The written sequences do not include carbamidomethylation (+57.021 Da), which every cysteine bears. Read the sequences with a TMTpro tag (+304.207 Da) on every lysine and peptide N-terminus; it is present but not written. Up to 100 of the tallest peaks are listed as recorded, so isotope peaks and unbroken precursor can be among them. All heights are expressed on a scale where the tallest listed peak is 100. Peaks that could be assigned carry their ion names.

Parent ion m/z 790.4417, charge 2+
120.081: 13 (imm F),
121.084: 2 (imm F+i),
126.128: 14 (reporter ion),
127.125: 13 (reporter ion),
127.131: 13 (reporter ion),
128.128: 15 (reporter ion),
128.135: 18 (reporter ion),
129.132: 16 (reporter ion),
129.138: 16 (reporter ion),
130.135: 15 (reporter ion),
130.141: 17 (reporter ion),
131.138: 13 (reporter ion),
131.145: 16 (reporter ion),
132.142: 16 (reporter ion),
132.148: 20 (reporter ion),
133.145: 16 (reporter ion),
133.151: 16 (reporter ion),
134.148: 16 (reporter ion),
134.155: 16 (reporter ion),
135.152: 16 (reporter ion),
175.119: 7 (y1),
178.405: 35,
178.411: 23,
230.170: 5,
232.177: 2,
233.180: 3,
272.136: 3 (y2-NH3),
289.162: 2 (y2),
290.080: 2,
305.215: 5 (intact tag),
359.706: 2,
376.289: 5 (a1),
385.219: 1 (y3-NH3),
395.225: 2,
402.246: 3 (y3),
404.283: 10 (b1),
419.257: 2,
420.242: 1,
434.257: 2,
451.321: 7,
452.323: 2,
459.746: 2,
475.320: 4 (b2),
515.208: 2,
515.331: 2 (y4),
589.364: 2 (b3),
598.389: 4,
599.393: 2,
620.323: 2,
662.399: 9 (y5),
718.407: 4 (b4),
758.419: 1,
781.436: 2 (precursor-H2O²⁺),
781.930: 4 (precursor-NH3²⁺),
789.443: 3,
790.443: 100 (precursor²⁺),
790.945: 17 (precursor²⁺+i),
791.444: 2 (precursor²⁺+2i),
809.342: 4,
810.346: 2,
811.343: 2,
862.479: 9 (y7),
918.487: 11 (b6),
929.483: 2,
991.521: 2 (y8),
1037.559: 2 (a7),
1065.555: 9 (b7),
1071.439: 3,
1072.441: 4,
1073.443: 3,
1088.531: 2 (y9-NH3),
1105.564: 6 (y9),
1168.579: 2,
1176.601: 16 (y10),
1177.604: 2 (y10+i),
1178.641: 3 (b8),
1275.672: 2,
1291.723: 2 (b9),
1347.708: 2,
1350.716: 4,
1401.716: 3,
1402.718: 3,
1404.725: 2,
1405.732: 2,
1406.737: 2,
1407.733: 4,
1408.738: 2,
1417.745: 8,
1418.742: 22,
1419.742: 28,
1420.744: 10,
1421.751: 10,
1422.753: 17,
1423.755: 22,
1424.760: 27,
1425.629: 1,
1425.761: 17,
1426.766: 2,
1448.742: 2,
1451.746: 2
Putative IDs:
  VANEAEFILNR (firm, 99%)
Modifications: only the fixed ones | Elemental formula: C64[13C]7H115N17[15N]2O21 | Monoisotopic mass: 1578.8690 Da | Cleavages seen: 9 of 10 | Source protein: Neurobeachin (NBEA, Q8NFP9) | Protein positions: 1981-1991

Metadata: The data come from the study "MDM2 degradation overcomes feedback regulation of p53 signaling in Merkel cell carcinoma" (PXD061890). Organism of origin: Homo sapiens. The protease used was trypsin. Instrument = Orbitrap Fusion Lumos; fragmentation = HCD.